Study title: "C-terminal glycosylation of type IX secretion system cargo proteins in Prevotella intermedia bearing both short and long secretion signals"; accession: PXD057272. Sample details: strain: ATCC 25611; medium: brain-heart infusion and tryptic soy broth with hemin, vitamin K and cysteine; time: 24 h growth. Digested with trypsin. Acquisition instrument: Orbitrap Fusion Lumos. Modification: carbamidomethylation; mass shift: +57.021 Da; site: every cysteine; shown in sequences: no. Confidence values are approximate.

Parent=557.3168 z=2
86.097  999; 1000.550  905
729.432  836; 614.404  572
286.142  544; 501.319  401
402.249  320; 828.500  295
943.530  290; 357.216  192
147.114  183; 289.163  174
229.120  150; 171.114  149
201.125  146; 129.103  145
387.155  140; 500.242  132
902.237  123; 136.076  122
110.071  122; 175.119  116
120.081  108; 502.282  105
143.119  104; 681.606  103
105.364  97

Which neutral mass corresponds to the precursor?
A neutral mass of 1112.619 Da follows from (m/z − 1.00728) × 2.

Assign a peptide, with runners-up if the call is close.
IGDVDLVIGGR [0.99]

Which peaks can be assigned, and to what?
Imm-L/I at 86.097, y10 at 1000.550, y7 at 729.432, y6 at 614.404, b3 at 286.142, y5 at 501.319, y4 at 402.249, y8 at 828.500, y9 at 943.530, y3 at 289.163, internal-DL at 229.120, b2 at 171.114, internal-DL-CO at 201.125, internal-GDVD at 387.155, b5 at 500.242, y1 at 175.119, a2 at 143.119